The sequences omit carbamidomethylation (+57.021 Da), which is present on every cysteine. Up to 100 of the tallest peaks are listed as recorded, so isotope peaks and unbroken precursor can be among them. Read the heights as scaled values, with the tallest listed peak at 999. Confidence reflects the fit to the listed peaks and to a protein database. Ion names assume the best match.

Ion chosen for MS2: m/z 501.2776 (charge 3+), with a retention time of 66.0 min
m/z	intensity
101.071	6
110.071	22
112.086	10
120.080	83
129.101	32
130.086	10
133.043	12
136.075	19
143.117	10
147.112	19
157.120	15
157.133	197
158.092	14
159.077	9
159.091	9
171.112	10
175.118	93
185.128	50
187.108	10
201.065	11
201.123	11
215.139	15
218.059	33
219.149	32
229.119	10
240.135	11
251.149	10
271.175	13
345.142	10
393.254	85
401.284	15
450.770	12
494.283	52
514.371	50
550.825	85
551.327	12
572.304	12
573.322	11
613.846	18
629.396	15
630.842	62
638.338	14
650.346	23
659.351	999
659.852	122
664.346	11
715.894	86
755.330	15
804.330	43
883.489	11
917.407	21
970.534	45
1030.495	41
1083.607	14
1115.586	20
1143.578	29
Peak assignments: {"112.09": "imm R-NH3", "133.04": "imm C(cam)", "143.12": "internal LG-CO", "157.13": "a2", "158.09": "y1-NH3", "171.11": "internal LG", "175.12": "y1", "185.13": "b2", "201.12": "internal IS", "218.06": "internal GC", "229.12": "internal DI", "271.18": "y2-NH3", "393.25": "y6^2+", "401.28": "y3", "450.77": "y7^2+", "494.28": "y8^2+", "514.37": "y4", "550.83": "y9^2+", "551.33": "y9^2+ 13C", "629.40": "y5", "630.84": "y10^2+", "650.35": "y11-H2O^2+", "659.35": "y11^2+", "659.85": "y11^2+ 13C", "664.35": "b12^2+", "715.89": "y12^2+", "883.49": "y7-NH3", "970.53": "y8-NH3", "1083.61": "y9-NH3"}
Possible identities:
  ALGCISDRDILLR	0.99
Modified residues: only the fixed ones
Explained intensity: 80%
Backbone bonds with an ion: 11 of 12
Protein match: DNA-directed RNA polymerase subunit beta (TGME49_258210, A0A125YPG6)
Location: 348-360
Order not shown by the fragments: none

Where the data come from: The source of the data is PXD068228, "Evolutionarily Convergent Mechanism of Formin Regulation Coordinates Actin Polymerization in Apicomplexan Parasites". The sample was sourced from Toxoplasma gondii ME49. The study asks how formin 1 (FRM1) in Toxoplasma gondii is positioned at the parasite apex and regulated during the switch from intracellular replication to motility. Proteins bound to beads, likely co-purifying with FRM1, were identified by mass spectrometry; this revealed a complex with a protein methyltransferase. Proteins were digested with trypsin. These spectra were measured on Orbitrap Eclipse.